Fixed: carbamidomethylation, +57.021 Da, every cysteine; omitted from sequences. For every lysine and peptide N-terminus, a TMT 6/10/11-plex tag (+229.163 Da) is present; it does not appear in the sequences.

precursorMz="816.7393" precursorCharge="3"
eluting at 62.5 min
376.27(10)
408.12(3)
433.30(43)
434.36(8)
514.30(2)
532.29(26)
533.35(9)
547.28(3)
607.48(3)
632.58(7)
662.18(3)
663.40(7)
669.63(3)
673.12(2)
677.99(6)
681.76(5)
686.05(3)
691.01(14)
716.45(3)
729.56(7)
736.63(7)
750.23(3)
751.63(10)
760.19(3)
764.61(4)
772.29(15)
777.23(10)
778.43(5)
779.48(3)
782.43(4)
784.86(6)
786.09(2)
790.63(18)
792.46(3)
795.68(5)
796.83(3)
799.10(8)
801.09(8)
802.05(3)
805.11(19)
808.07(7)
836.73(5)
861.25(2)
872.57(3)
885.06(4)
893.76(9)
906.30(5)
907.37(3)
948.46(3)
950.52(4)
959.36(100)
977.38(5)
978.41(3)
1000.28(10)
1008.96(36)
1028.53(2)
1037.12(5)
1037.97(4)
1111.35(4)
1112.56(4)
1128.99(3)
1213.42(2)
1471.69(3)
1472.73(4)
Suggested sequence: VTAGDMGSYTCVAENMVGK (firm, 99%)
Formula: C97[13C]8H172N24[15N]2O34S3
Matched intensity: 44%
Bond coverage: 7 of 18
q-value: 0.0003
Source protein: Roundabout homolog 1 (ROBO1, Q9Y6N7)
Residues: 320-338
Organism: Homo sapiens
Order not shown by the fragments: V1-S8, Y9-V12, E14-N15
Ions assigned: 376.27 -> y1, 433.30 -> y2, 434.36 -> y2 iso1, 532.29 -> y3, 533.35 -> y3 iso1, 547.28 -> b9-H2O++, 663.40 -> y4, 772.29 -> b13++, 893.76 -> b15++, 948.46 -> b8, 959.36 -> b16++, 1037.12 -> b18++, 1471.69 -> b12

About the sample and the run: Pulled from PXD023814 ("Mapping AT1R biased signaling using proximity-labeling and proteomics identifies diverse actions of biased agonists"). organism=Homo sapiens. Doxycycline-induced AT1R-APEX cells, biotin-phenol/H2O2 labeling, TCA precipitation, streptavidin enrichment, LysC/trypsin on-bead digestion, SL-TMT labeling and pooling, Sep-Pak C18; Orbitrap Fusion / Fusion Lumos LC-MS/MS. Conditions of this sample: material: cells (streptavidin-enriched proximity-labeled proteins); genotype: doxycycline-inducible AT1R-APEX overexpression; extract: biotin-streptavidin enrichment; method: TMT multiplexed labeling, Orbitrap. Digestion protease: trypsin. Peptide fragmentation: CID. MS2 resolution: low (0.5 m/z tolerance).